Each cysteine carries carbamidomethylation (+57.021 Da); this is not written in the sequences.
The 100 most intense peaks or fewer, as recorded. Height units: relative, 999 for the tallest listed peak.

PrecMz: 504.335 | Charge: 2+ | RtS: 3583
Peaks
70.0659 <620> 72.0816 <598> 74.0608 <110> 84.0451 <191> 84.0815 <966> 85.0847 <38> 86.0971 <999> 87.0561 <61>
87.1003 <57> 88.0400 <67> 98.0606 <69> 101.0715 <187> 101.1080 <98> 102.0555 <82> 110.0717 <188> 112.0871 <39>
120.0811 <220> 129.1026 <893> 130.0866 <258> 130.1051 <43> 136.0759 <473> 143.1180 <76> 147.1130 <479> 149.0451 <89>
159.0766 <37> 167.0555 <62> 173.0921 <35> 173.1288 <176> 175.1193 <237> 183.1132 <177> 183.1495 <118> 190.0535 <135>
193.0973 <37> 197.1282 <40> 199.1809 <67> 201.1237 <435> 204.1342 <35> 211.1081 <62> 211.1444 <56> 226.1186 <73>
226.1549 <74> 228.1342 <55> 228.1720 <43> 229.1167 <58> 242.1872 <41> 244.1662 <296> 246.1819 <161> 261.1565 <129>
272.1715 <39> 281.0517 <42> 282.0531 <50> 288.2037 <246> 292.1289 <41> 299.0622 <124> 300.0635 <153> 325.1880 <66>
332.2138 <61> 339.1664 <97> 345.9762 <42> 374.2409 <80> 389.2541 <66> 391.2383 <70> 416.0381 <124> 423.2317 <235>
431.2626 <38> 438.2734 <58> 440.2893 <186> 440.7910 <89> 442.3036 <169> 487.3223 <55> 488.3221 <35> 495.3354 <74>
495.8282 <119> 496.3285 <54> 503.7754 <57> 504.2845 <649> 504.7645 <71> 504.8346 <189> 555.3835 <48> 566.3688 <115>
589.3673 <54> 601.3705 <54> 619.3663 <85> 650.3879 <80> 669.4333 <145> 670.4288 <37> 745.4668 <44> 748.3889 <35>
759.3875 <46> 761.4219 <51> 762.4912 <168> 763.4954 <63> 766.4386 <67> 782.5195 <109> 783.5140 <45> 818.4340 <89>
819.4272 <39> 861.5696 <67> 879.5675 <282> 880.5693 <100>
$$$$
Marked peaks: 147.1130 = y1 +K, 246.1819 = y2 +V, 442.3036 = y4 +PV, 555.3835 = y5 +L, 669.4333 = y6 +N, 782.5195 = y7 +I, 879.5675 = y8 +P, 440.2893 = y8²⁺, 226.1549 = b2 +KP, 566.3688 = b5 +INL, 332.2138 = b6²⁺ +P, 762.4912 = b7 +V, 861.5696 = b8 +V, 129.1026 = y1-H2O, 130.0866 = y1-NH3, 228.1720 = y2-H2O, 745.4668 = b7-NH3, 101.1080 = a1, 495.3354 = parent-H2O²⁺, 495.8282 = parent-NH3²⁺, 325.1880 = PIN internal, 438.2734 = PINL internal, 70.0659 = Imm-P, 72.0816 = Imm-V, 84.0815 = Imm-K-NH3, 86.0971 = Imm-L/I, 87.0561 = Imm-N, 85.0847 = Imm-K-NH3+i, 87.1003 = Imm-L/I+i, 130.1051 = y1-H2O+i, 440.7910 = y8²⁺+i, 496.3285 = parent-NH3²⁺+i, 763.4954 = b7+i, 880.5693 = y8+i
Potential peptides: {"KPINLPVVK": 0.99}
Bonds covered: 8 of 8
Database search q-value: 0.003
Residues the ladder does not order: none

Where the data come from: Species: Homo sapiens. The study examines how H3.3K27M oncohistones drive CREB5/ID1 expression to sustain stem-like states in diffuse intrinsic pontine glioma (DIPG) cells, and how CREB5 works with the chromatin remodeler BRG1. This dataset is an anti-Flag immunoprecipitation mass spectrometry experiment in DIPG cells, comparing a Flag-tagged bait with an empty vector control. The sample: material: cells; extract: anti-Flag immunoprecipitation. The digestion used trypsin. How were the spectra acquired? On Q Exactive HF, using HCD.